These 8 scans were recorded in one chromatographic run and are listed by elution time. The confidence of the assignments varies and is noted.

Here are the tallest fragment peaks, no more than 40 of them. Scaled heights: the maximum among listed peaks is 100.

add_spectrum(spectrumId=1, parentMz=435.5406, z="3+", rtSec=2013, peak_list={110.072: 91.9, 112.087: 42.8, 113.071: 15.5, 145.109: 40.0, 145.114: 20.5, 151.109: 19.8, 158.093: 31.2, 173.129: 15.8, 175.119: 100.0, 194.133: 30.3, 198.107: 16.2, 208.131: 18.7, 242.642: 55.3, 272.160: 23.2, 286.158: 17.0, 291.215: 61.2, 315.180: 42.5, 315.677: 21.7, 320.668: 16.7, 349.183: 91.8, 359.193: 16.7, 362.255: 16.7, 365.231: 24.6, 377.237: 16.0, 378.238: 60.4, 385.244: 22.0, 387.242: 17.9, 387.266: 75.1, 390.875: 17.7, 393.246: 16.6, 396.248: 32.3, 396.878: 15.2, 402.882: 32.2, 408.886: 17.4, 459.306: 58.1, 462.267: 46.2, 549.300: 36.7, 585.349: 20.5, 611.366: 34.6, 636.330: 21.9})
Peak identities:
| m/z | ion |
|---|---|
| 175.119 | y1+ +R |
| 349.183 | y3+ +SS |
| 462.267 | y4+ +L |
| 549.300 | y5+ +S |
| 636.330 | y6+ +S |
| 151.109 | b1++ +[iTRAQ4plex]-R |
| 208.131 | b2++ +N |
| 158.093 | y1-NH3+ |
| 242.642 | b3-H3PO4++ |
| 286.158 | b4-H3PO4++ |
| 402.882 | precursor-H3PO4+++ |
| 112.087 | immonium R-NH3 |
| 145.109 | whole tag |
Match: [iTRAQ4plex]-RNS[Phospho]SSSLSSR [fairly high] / [iTRAQ4plex]-RNSS[Phospho]SSLSSR [very low]
Bonds covered: 7 of 9
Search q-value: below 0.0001

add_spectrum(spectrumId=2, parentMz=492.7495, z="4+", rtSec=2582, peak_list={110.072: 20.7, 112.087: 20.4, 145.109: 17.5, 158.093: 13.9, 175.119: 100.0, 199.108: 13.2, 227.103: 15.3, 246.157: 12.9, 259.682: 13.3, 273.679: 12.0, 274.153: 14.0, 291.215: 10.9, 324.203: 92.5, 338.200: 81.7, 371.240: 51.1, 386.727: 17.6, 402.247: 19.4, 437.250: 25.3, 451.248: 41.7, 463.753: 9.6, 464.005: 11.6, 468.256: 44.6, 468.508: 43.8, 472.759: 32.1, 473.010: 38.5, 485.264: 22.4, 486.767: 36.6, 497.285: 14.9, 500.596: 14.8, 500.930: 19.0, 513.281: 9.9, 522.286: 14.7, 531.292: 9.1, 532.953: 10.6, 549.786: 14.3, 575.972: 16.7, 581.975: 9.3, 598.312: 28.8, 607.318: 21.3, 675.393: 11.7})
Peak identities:
| m/z | ion |
|---|---|
| 175.119 | y1+ +R |
| 371.240 | y3+ +PV |
| 274.153 | b1+ +[iTRAQ4plex]-E |
| 273.679 | b2++ +K[iTRAQ4plex] |
| 675.393 | b3+ +E |
| 338.200 | b3++ |
| 386.727 | b4++ +P |
| 451.248 | b5++ +E |
| 486.767 | b6++ +A |
| 522.286 | b7++ +A |
| 158.093 | y1-NH3+ |
| 497.285 | y5-H3PO4+ |
| 485.264 | y10-H3PO4++ |
| 549.786 | y11-H3PO4++ |
| 598.312 | y12-H3PO4++ |
| 513.281 | b7-H2O++ |
| 246.157 | a1+ |
| 468.256 | precursor-H3PO4++++ |
| 199.108 | internal EP-CO |
| 227.103 | internal EP |
| 402.247 | internal K[iTRAQ4plex]E |
| 112.087 | immonium R-NH3 |
| 145.109 | whole tag |
| 468.508 | precursor-H3PO4++++ isotope |
Match: [iTRAQ4plex]-EK[iTRAQ4plex]EPEAASSRGS[Phospho]PVR [fairly high] / [iTRAQ4plex]-EK[iTRAQ4plex]EPEAAS[Phospho]SRGSPVR [very low]
Bonds covered: 9 of 14

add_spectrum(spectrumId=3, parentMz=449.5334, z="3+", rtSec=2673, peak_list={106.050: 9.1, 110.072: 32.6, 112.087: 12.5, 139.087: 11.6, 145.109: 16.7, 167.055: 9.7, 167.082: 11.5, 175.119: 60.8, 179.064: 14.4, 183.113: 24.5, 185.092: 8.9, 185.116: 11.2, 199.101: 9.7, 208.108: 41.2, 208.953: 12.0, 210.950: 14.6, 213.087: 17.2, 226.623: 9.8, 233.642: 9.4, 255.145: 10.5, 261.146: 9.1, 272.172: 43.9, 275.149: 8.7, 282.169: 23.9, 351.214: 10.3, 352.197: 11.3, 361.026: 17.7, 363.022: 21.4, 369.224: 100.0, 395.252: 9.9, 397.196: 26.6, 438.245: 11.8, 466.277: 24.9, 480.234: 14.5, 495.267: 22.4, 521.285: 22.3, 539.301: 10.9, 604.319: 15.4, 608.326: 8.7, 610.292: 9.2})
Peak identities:
| m/z | ion |
|---|---|
| 175.119 | y1+ +R |
| 272.172 | y2+ +P |
| 369.224 | y3+ +P |
| 185.116 | y3++ |
| 282.169 | b1+ +[iTRAQ4plex]-H |
| 397.196 | b2+ +D |
| 199.101 | b2++ |
| 255.145 | y2-NH3+ |
| 351.214 | y3-H2O+ |
| 352.197 | y3-NH3+ |
| 438.245 | y4-H3PO4+ |
| 480.234 | b3-H2O+ |
| 185.092 | internal PD-CO |
| 213.087 | internal PD |
| 110.072 | immonium H |
| 112.087 | immonium R-NH3 |
| 145.109 | whole tag |
Match: [iTRAQ4plex]-HDTPDTS[Phospho]PPR [fairly high]
Bonds covered: 5 of 9

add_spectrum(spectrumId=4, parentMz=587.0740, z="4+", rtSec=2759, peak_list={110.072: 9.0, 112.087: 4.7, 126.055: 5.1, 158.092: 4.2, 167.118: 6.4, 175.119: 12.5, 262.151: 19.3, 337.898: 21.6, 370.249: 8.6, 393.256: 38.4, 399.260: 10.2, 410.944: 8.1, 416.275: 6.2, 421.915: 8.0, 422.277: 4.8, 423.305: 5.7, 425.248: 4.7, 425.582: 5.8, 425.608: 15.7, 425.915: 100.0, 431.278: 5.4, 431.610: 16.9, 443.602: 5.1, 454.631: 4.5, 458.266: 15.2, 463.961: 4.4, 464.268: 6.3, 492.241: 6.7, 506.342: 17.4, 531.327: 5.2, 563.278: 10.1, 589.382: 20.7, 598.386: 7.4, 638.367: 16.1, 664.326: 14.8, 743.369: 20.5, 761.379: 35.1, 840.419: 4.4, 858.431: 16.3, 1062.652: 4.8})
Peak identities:
| m/z | ion |
|---|---|
| 175.119 | y1+ +R |
| 262.151 | y2+ +S |
| 492.241 | y4+ +TE |
| 563.278 | y5+ +A |
| 664.326 | y6+ +T |
| 761.379 | y7+ +P |
| 858.431 | y8+ +P |
| 423.305 | b3++ +[iTRAQ4plex]-K[iTRAQ4plex]RK[iTRAQ4plex] |
| 464.268 | b8+++ |
| 158.092 | y1-NH3+ |
| 743.369 | y7-H2O+ |
| 840.419 | y8-H2O+ |
| 506.342 | b5-H3PO4++ |
| 598.386 | b7-H3PO4++ |
| 638.367 | b7-H2O++ |
| 112.087 | immonium R-NH3 |
Match: [iTRAQ4plex]-K[iTRAQ4plex]RK[iTRAQ4plex]PS[Phospho]PSPPPPTATESR [fairly high]
Bonds covered: 9 of 16
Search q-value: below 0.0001

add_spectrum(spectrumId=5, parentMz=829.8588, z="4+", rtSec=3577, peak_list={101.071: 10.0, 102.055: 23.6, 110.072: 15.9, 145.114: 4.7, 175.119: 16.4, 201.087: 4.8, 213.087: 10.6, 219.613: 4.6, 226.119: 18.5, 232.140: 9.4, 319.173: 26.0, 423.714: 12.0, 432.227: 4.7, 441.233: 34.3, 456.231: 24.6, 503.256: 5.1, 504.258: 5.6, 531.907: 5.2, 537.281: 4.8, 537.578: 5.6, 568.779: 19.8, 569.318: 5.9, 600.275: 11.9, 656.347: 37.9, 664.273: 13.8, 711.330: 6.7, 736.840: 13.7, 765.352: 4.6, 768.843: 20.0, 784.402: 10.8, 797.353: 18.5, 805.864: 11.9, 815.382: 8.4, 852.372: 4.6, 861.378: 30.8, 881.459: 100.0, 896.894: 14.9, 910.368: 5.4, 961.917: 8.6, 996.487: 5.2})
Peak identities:
| m/z | ion |
|---|---|
| 175.119 | y1+ +R |
| 232.140 | y2+ +G |
| 319.173 | y3+ +S |
| 456.231 | y4+ +H |
| 569.318 | y5+ +L |
| 656.347 | y6+ +S |
| 784.402 | y7+ +Q |
| 881.459 | y8+ +P |
| 441.233 | y8++ |
| 996.487 | y9+ +D |
| 664.273 | b4+ |
| 504.258 | b6++ +K[iTRAQ4plex]A |
| 568.779 | b7++ +E |
| 910.368 | b13++ |
| 219.613 | y4-H2O++ |
| 432.227 | y8-H2O++ |
| 600.275 | b4-CH4SO+ |
| 711.330 | b10-H3PO4++ |
| 768.843 | b11-H3PO4++ |
| 797.353 | b12-H3PO4++ |
| 861.378 | b13-H3PO4++ |
| 896.894 | b14-H3PO4++ |
| 201.087 | internal AE |
| 213.087 | internal DP |
| 226.119 | internal PQ |
| 101.071 | immonium Q |
| 102.055 | immonium E |
| 110.072 | immonium H |
Match: [iTRAQ4plex]-EM[Oxidation]QDK[iTRAQ4plex]AESES[Phospho]DGQAEETADPQSLHSGR [low] / [iTRAQ4plex]-EM[Oxidation]QDK[iTRAQ4plex]AES[Phospho]ESDGQAEETADPQSLHSGR [low]

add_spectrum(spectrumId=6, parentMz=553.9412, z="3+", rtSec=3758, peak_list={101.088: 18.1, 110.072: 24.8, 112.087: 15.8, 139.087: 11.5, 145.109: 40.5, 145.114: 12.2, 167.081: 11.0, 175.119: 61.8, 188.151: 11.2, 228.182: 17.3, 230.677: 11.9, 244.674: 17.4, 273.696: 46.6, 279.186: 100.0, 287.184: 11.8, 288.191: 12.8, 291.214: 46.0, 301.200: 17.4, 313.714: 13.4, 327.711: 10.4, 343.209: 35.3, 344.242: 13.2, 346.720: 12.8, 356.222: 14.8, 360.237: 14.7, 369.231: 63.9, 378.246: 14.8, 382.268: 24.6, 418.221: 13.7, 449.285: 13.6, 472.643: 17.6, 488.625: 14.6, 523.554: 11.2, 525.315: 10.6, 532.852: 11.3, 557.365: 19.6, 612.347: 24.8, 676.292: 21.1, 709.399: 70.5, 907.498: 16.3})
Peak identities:
| m/z | ion |
|---|---|
| 175.119 | y1+ +R |
| 343.209 | y3+ +PA |
| 244.674 | b2++ +[iTRAQ4plex]-AK[iTRAQ4plex] |
| 525.315 | y5-H3PO4+ |
| 612.347 | y6-H3PO4+ |
| 709.399 | y7-H3PO4+ |
| 907.498 | y9-H3PO4+ |
| 557.365 | b3-H3PO4+ |
| 279.186 | b3-H3PO4++ |
| 327.711 | b4-H3PO4++ |
| 418.221 | b5-H2O++ |
| 188.151 | a1+ |
| 112.087 | immonium R-NH3 |
| 145.109 | whole tag |
Match: [iTRAQ4plex]-AK[iTRAQ4plex]S[Phospho]PTPSLS[Phospho]PAR [fairly high]
Bonds covered: 3 of 11

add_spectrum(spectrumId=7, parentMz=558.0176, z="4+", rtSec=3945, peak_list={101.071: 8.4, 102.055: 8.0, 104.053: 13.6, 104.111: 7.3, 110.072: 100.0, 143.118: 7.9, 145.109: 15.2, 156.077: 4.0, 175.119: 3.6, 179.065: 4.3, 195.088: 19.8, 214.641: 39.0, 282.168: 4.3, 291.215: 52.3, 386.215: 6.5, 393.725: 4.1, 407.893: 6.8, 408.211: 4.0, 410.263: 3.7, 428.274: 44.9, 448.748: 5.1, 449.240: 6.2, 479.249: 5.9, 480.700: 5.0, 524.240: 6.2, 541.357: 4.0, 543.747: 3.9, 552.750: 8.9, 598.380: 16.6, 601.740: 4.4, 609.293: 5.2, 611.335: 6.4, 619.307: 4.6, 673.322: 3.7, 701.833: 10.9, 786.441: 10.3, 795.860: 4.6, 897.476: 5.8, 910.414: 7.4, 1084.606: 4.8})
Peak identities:
| m/z | ion |
|---|---|
| 291.215 | y1+ +K[iTRAQ4plex] |
| 428.274 | y2+ +H |
| 214.641 | y2++ |
| 541.357 | y3+ +L |
| 598.380 | y4+ +G |
| 786.441 | y6+ +GM |
| 393.725 | y6++ |
| 1084.606 | y9+ +GLQ |
| 611.335 | y10++ +H |
| 407.893 | y10+++ |
| 282.168 | b1+ +[iTRAQ4plex]-H |
| 601.740 | b11++ |
| 410.263 | y2-H2O+ |
| 897.476 | y7-NH3+ |
| 449.240 | y7-NH3++ |
| 408.211 | b3-H3PO4+ |
| 479.249 | b4-H3PO4+ |
| 910.414 | b9-H3PO4+ |
| 524.240 | b10-H3PO4++ |
| 552.750 | b11-H3PO4++ |
| 609.293 | b12-H3PO4++ |
| 673.322 | b13-H3PO4++ |
| 701.833 | b14-H3PO4++ |
| 795.860 | b16-H3PO4++ |
| 195.088 | internal HG |
| 101.071 | immonium Q |
| 102.055 | immonium E |
| 104.053 | immonium M |
| 110.072 | immonium H |
| 145.109 | whole tag |
Match: [iTRAQ4plex]-HGS[Phospho]AGTSGEHGLQGMGLHK[iTRAQ4plex] [low] / [iTRAQ4plex]-HGSAGTS[Phospho]GEHGLQGMGLHK[iTRAQ4plex] [very low] / [iTRAQ4plex]-HGSAGT[Phospho]SGEHGLQGMGLHK[iTRAQ4plex] [very low]

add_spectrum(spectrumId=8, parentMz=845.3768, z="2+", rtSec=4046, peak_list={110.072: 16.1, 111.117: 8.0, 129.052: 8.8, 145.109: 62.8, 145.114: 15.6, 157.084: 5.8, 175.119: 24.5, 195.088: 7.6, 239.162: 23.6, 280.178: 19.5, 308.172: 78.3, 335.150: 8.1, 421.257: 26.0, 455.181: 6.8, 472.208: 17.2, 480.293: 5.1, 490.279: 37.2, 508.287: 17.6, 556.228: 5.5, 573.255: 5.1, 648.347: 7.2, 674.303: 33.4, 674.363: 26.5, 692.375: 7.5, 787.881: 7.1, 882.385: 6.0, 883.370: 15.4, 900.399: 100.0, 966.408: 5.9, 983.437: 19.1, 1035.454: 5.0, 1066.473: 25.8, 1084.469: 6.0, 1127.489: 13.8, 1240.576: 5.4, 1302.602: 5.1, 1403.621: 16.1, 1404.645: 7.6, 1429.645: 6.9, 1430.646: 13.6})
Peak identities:
| m/z | ion |
|---|---|
| 175.119 | y1+ +R |
| 335.150 | y2+ +C[Carbamidomethyl] |
| 472.208 | y3+ +H |
| 573.255 | y4+ +T |
| 674.303 | y5+ +T |
| 900.399 | y7+ +PE |
| 308.172 | b1+ +[iTRAQ4plex]-Y |
| 421.257 | b2+ +L |
| 508.287 | b3+ +S |
| 455.181 | y3-NH3+ |
| 556.228 | y4-NH3+ |
| 882.385 | y7-H2O+ |
| 883.370 | y7-NH3+ |
| 983.437 | y8-H3PO4+ |
| 490.279 | b3-H2O+ |
| 692.375 | b5-H3PO4+ |
| 280.178 | a1+ |
| 480.293 | a3+ |
| 110.072 | immonium H |
| 145.109 | whole tag |
Match: [iTRAQ4plex]-YLSTT[Phospho]PETTHC[Carbamidomethyl]R [fairly high]
Bonds covered: 9 of 11

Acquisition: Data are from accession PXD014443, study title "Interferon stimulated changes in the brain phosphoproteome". The sample was obtained from Mus musculus. Sample details: material: primary astrocytes; extract: singly phosphorylated peptides; fraction: 2. Digestion was done with trypsin. Mass spectrometer: Q Exactive.